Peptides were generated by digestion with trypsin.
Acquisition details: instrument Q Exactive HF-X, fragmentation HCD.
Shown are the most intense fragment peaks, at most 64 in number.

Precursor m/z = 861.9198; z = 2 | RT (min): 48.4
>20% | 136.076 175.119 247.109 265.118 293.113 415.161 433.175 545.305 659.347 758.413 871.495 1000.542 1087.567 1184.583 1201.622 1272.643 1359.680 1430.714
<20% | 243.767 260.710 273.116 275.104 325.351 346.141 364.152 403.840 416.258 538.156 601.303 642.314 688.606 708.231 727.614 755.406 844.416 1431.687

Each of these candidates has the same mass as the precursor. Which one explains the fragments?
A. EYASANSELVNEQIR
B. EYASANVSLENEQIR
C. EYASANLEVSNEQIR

Pick A, EYASANSELVNEQIR.

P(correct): 99%
Assigned peaks:
y1+: 175.119
y3+: 416.258
y4+: 545.305
y5+: 659.347
y6+: 758.413
y7+: 871.495
y8+: 1000.542
y9+: 1087.567
y10+: 1201.622
y10++: 601.303
y11+: 1272.643
y12+: 1359.680
y13+: 1430.714
b2+: 293.113
b3+: 364.152
y5-NH3+: 642.314
y10-NH3+: 1184.583
b2-H2O+: 275.104
b3-H2O+: 346.141
b4-H2O+: 433.175
a2+: 265.118
int SAN: 273.116
Y immonium: 136.076